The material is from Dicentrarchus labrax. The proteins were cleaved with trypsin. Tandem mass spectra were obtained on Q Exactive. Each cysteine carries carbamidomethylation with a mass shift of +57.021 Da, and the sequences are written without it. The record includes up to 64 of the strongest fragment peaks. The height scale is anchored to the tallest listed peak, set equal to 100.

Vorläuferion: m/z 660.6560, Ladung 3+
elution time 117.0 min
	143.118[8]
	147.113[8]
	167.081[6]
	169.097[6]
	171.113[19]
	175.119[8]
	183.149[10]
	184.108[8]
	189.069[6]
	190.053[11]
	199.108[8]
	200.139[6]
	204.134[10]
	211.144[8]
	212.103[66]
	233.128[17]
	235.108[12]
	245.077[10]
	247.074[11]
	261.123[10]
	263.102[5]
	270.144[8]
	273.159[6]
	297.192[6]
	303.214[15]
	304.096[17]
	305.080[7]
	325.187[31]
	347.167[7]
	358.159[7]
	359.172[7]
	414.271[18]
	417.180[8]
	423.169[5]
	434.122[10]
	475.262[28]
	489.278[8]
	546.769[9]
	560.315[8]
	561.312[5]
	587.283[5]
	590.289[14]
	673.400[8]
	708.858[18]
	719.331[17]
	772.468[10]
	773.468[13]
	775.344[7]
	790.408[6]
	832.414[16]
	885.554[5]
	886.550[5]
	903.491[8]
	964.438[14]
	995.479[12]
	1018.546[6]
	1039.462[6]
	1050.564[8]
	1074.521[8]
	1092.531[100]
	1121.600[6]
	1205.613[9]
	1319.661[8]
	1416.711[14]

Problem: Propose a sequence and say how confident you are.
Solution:
#1 LGMDFPNLPYLEDGDRK, probability 99%

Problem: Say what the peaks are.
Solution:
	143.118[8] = a_2+
	147.113[8] = y_1+
	167.081[6] = none
	169.097[6] = none
	171.113[19] = b_2+
	175.119[8] = none
	183.149[10] = internal LP-CO
	184.108[8] = internal PN-CO
	189.069[6] = internal GM
	190.053[11] = none
	199.108[8] = none
	200.139[6] = none
	204.134[10] = none
	211.144[8] = internal LP
	212.103[66] = internal PN
	233.128[17] = internal PY-CO
	235.108[12] = internal DF-CO
	245.077[10] = internal ED
	247.074[11] = internal MD
	261.123[10] = internal PY
	263.102[5] = internal DF
	270.144[8] = none
	273.159[6] = none
	297.192[6] = none
	303.214[15] = y_2+
	304.096[17] = internal GMD
	305.080[7] = none
	325.187[31] = internal PNL
	347.167[7] = none
	358.159[7] = internal LED
	359.172[7] = internal FPN
	414.271[18] = none
	417.180[8] = b_4+
	423.169[5] = none
	434.122[10] = none
	475.262[28] = y_4+
	489.278[8] = none
	546.769[9] = y_9++
	560.315[8] = none
	561.312[5] = none
	587.283[5] = none
	590.289[14] = y_5+
	673.400[8] = none
	708.858[18] = y_12++
	719.331[17] = y_6+
	772.468[10] = none
	773.468[13] = none
	775.344[7] = b_7+
	790.408[6] = none
	832.414[16] = y_7+
	885.554[5] = none
	886.550[5] = none
	903.491[8] = none
	964.438[14] = none
	995.479[12] = y_8+
	1018.546[6] = none
	1039.462[6] = none
	1050.564[8] = none
	1074.521[8] = y_9-H2O+
	1092.531[100] = y_9+
	1121.600[6] = none
	1205.613[9] = y_10+
	1319.661[8] = y_11+
	1416.711[14] = y_12+

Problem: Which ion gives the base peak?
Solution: m/z 1092.531 corresponds to y_9+, i.e. the last 9 residues (PYLEDGDRK), charge 1+.

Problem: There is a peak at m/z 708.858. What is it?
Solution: m/z 708.858 is due to y_12++, that is, the last 12 residues (PNLPYLEDGDRK), charge 2+.